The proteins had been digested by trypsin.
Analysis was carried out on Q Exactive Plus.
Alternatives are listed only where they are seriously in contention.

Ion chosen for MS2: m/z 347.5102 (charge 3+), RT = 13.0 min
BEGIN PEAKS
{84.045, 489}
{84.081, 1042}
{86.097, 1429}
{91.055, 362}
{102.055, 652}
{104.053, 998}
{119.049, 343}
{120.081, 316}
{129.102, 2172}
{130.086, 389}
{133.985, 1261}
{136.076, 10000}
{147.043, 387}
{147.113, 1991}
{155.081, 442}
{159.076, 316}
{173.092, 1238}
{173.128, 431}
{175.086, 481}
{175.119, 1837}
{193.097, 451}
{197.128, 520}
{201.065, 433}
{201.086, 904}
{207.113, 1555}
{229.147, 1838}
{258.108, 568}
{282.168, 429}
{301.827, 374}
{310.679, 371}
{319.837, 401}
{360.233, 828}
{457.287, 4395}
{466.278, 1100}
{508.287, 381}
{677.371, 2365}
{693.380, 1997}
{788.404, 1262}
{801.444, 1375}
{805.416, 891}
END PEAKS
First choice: YAEGYPGKR (secure, 99%)
Calculated monoisotopic mass: 1039.5087 Da; Mass error: +0.1 ppm; Matched intensity: 61%; Bonds covered: 5 of 8; Order not fixed by the main ion series: Y1-E3, G7-K8
Annotation: 84.045 -> imm E-H2O; 84.081 -> imm K-NH3; 102.055 -> imm E; 136.076 -> imm Y; 155.081 -> internal PG; 173.092 -> internal AE-CO; 175.119 -> y1; 201.086 -> internal AE; 207.113 -> a2; 229.147 -> y4++; 258.108 -> internal AEG; 310.679 -> y5++; 360.233 -> y3; 457.287 -> y4; 677.371 -> y6; 788.404 -> y7-H2O